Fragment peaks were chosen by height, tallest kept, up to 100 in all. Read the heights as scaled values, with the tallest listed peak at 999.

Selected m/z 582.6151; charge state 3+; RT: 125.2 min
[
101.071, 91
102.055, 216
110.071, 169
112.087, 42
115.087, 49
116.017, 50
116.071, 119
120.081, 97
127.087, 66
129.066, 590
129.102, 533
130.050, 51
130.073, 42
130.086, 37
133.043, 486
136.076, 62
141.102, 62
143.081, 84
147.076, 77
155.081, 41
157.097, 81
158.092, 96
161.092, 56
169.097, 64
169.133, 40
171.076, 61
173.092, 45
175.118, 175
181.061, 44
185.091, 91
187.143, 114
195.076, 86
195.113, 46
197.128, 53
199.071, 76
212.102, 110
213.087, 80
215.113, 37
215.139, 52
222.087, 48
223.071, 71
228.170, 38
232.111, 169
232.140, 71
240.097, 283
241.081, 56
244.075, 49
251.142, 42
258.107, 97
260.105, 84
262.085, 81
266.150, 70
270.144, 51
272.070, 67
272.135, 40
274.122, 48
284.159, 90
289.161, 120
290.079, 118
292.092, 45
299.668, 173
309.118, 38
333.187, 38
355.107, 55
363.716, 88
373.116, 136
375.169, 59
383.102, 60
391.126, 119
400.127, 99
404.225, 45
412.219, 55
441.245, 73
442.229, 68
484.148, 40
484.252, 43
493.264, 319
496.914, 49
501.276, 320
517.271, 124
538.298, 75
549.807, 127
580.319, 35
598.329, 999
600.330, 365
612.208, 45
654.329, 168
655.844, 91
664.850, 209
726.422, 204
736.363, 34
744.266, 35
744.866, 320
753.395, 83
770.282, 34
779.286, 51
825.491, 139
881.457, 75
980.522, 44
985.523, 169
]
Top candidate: EQC(+57.02)ETIC(+57.02)VKPPATGR
Confidence: 0.99
Chemical formula: C71H120N22O25S2
Precursor mass error: -0.1 ppm
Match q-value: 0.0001
From protein: Papilin (Bma-mig-6, A0A4E9FM26)
Location: 1151-1165
Residues the ladder does not order: E1-Q2
Interpreted peaks:
- 598.329: y6
- 133.043: C(cam) immonium
- 600.330: y11^2
- 501.276: y5
- 744.866: y13^2
- 493.264: y9^2
- 240.097: b2-H2O
- 102.055: a1
- 664.850: y12^2
- 726.422: y7
- 175.118: y1
- 299.668: y6^2
- 985.523: y9
- 232.111: internal C(+57.02)V-CO
- 825.491: y8
- 373.116: internal C(+57.02)ET-H2O
- 549.807: y10^2
- 391.126: internal C(+57.02)ET
- 290.079: internal C(+57.02)E
- 187.143: internal TI-CO
- 400.127: b3-H2O
- 258.107: b2
- 158.092: y1-NH3
- 655.844: y12-H2O^2
- 101.071: Q immonium
- 363.716: y7^2
- 260.105: internal C(+57.02)V
- 262.085: internal C(+57.02)E-CO
- 232.140: y2
- 266.150: internal PPA
- 272.070: internal C(+57.02)E-H2O
- 169.097: internal PA
- 141.102: internal PA-CO
- 375.169: internal TIC(+57.02)
- 241.081: b2-NH3
- 197.128: internal TI-H2O
- 215.139: internal TI
- 270.144: internal PAT
- 496.914: y13^3
- 274.122: internal IC(+57.02)
- 195.113: internal PP
- 173.092: internal AT
- 404.225: y4
- 484.252: y5-NH3
- 112.087: R-NH3 immonium
- 251.142: y5^2
- 155.081: internal AT-H2O
- 333.187: y3
- 228.170: internal VK
- 215.113: y2-NH3
- 580.319: y6-H2O

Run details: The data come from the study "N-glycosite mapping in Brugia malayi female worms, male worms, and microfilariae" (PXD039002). The sample was prepared from Brugia malayi. The study maps N-linked glycosylation sites across the proteome of the filarial parasite Brugia malayi at three host stages: adult female worms, adult male worms and microfilariae. Tryptic peptides were deglycosylated with PNGase F in 18O water, either without enrichment (total) or after Fbs1-GYR enrichment of N-glycopeptides. Each stage sample was a pooled lysate analysed in technical triplicate. Sample conditions: material: whole worms; time: adult male; treatment: PNGase F deglycosylation in 18O water; extract: total tryptic peptides (no enrichment). Cleaved with trypsin. Measured on Q Exactive.